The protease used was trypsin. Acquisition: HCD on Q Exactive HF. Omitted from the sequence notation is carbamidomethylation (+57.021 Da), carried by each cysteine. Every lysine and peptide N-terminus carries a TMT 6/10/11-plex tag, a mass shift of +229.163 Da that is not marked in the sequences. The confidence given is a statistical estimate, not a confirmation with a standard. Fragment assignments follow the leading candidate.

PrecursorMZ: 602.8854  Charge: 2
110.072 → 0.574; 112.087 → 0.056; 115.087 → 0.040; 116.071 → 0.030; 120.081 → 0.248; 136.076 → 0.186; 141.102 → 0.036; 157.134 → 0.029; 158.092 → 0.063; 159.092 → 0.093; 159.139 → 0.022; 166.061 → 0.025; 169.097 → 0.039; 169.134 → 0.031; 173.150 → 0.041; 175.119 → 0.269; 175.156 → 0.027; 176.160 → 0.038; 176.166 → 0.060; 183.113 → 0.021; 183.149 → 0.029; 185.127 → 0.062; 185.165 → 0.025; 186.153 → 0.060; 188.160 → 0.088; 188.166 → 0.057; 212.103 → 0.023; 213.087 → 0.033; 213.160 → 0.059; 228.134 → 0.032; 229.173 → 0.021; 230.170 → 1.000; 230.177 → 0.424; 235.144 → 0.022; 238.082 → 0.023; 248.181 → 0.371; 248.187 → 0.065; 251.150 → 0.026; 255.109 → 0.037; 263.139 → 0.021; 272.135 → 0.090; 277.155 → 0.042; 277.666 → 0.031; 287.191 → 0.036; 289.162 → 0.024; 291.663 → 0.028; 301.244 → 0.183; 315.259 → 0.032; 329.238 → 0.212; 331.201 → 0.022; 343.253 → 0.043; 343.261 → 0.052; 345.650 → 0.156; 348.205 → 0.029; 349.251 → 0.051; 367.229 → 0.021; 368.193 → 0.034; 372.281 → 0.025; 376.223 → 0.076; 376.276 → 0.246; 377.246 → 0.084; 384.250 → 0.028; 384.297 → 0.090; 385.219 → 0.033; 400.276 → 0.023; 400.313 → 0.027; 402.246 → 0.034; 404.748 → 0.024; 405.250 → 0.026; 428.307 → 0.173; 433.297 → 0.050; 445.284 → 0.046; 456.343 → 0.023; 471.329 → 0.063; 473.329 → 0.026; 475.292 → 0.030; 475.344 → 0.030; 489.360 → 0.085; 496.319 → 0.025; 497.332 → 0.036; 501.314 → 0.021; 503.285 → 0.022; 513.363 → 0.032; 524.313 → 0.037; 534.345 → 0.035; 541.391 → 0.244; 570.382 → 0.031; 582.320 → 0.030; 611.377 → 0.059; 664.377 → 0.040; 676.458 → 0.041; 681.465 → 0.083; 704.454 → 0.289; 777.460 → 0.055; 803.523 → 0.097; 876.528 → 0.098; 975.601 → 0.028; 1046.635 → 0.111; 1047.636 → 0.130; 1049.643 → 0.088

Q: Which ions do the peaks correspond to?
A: y1 at 175.119 | y2 at 289.162 | y3 at 402.246 | y4 at 501.314 | y5 at 664.377 | y6 at 777.460 | y7 at 876.528 | b1 at 329.238 | b2 at 428.307 | b3 at 541.391 | b4 at 704.454 | b5 at 803.523 | y1-NH3 at 158.092 | y2-NH3 at 272.135 | y3-NH3 at 385.219 | a1 at 301.244 | a2 at 400.313 | a4 at 676.458 | internal VLY at 376.223 | internal VLYV at 475.292 | imm R-NH3 at 112.087 | imm Y at 136.076 | tag ion at 230.170

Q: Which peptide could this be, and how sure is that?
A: VVLYVLNR
Match confidence: near certain

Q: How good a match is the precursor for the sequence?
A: The m/z should be 602.8844 in theory, so the error is +1.7 ppm.

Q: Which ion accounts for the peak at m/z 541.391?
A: For m/z 541.391, the assignment is b3: the first 3 residues (VVL), charge 1+.